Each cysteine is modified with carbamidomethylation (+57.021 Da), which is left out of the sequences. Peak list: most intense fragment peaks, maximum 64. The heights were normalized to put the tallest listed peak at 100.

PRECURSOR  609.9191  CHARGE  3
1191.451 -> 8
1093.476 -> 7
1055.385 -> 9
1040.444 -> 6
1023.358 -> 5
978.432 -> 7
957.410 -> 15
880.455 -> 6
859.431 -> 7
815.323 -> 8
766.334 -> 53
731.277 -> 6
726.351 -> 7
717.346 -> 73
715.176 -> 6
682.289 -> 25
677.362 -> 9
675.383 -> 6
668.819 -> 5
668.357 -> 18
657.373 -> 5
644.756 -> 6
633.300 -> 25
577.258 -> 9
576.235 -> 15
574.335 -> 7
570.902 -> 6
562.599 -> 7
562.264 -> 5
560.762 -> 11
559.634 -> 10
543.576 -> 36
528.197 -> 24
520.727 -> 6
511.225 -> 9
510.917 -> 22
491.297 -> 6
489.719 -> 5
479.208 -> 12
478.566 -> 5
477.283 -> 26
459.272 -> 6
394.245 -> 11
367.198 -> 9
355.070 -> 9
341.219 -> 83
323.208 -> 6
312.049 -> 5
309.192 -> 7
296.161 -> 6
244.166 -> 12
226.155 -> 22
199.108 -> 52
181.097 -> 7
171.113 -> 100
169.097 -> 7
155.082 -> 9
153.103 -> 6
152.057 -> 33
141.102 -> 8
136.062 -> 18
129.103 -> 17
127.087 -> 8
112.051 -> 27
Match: TPPAPKT[+79.9663]PPS[+79.9663]S[+79.9663]GEPPK
ID confidence: likely
Could also be: none in contention
Measured neutral mass: 1826.735 Da
Interpreted peaks: 129.10 -> y(1)-H2O, 141.10 -> PA-CO internal, 169.10 -> PA internal, 171.11 -> y(3)++, 181.10 -> b(2)-H2O, 199.11 -> b(2), 226.16 -> y(2)-H2O, 244.17 -> y(2), 296.16 -> b(3), 323.21 -> y(3)-H2O, 341.22 -> y(3), 367.20 -> b(4), 394.25 -> PAPK internal, 479.21 -> y(9)-H3PO4++, 491.30 -> PPAPK internal, 528.20 -> y(9)++, 574.34 -> b(6)-H2O, 576.24 -> y(15)+++, 577.26 -> parent-H3PO4+++, 675.38 -> b(7)-H3PO4, 682.29 -> y(12)-H3PO4++, 715.18 -> PPS[+79.9663]S[+79.9663]GE internal, 731.28 -> y(12)++, 766.33 -> y(14)-H3PO4++, 815.32 -> y(14)++, 957.41 -> y(9)-H3PO4, 1055.39 -> y(9)

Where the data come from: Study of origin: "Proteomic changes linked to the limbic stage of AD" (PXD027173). The specimen is from Homo sapiens. Recorded for this sample: material: brain tissue, entorhinal cortex; clinical group: Alzheimer's disease (Braak stage III-IV); extract: Fe(III)-IMAC phosphopeptide enrichment. Cleavage enzyme: trypsin. MS instrument: Q Exactive HF | fragmentation: HCD.